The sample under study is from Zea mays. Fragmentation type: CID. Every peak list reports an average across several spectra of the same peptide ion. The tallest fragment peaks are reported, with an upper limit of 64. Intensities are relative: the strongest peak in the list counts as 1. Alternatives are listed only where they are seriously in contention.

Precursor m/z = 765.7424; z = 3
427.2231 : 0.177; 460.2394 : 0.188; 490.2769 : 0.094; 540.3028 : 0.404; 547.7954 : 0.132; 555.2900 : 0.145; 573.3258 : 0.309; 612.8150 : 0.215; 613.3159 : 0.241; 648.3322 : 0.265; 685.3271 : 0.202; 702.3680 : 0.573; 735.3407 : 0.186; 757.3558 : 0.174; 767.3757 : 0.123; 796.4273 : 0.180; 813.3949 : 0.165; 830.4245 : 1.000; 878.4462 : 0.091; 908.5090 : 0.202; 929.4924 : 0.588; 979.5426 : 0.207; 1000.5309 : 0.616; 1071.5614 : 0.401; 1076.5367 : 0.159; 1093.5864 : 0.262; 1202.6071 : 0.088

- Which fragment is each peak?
  - y4, 460.2394
- y5 +L, 573.3258
- y6 +E, 702.3680
- y7 +Q, 830.4245
- y8 +V, 929.4924
- y9 +A, 1000.5309
- y10 +A, 1071.5614
- y11 +M, 1202.6071
- y17^2, 878.4462
- b4, 427.2231
- b5 +L, 540.3028
- b9, 908.5090
- b10 +A, 979.5426
- b11 +N, 1093.5864
- y7-NH3, 813.3949

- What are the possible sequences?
    LQGQLPSAIANMAAVQELDVAR, firm, 99%

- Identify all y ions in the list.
  y4, y5, y6, y7, y8, y9, y10, y11 and y17.

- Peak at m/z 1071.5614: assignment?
  m/z 1071.5614 is identified as y10, representing the last 10 residues (AAVQELDVAR), charge 1+.

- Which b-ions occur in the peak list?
  b4, b5, b9, b10 and b11.

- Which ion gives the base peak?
  m/z 830.4245 represents y7, namely the last 7 residues (QELDVAR), charge 1+.